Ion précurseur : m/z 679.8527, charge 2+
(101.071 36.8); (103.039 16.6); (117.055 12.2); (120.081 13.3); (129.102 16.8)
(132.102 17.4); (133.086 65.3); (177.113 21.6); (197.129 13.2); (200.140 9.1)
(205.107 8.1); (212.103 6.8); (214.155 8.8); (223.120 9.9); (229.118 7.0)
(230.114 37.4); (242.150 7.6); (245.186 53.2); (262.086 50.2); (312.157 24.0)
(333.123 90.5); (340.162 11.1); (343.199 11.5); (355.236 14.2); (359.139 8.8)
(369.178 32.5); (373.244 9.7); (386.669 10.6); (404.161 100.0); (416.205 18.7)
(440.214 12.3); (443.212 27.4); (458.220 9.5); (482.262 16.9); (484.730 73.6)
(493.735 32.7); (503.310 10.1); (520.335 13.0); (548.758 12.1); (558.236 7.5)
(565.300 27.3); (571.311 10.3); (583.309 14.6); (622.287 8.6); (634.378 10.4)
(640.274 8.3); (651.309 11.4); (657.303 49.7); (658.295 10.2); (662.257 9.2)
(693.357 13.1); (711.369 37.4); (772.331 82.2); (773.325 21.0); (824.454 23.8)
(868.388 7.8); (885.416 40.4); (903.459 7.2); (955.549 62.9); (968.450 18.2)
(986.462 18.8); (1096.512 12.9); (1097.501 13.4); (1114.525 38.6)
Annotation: 101.07 imm. Q; 132.10 y1; 212.10 internal TQ-H2O; 214.16 internal QL-CO; 229.12 internal DL; 230.11 internal TQ; 242.15 internal QL; 245.19 y2; 262.09 b2; 333.12 b3; 340.16 b4-CH4SO; 343.20 internal LTQ; 355.24 y3-H2O; 369.18 internal PGVD; 373.24 y3; 404.16 b4; 482.26 internal PGVDL; 558.24 b6; 583.31 internal PGVDLT; 640.27 b7-NH3; 657.30 b7; 772.33 b8; 868.39 b9-NH3; 885.42 b9; 955.55 y9; 968.45 b10-H2O; 986.46 b10; 1096.51 b11-H2O; 1097.50 b11-NH3; 1114.53 b11
Interpretation: M[Oxidation]NAAPGVDLTQLL, 99%
Chemical formula: C58H99N15O20S
Mass error: -0.2 ppm
Explained intensity: 59%
Bonds covered: 10 of 12
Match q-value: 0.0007
Source protein: Keratin, type I cytoskeletal 10 (KRT10, P13645)
Residues whose order the peaks leave open: M1-N2, P5-G6

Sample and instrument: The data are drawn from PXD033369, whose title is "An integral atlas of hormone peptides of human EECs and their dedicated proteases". The sample was taken from Homo sapiens. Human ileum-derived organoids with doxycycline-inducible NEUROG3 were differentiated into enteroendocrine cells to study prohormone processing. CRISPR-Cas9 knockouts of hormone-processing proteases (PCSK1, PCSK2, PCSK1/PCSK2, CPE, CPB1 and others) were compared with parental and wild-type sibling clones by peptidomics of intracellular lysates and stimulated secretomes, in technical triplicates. The sample: genotype: wild type. Keep in mind that nobody digested this sample with a protease before measuring it. These spectra were measured on Orbitrap Exploris 480.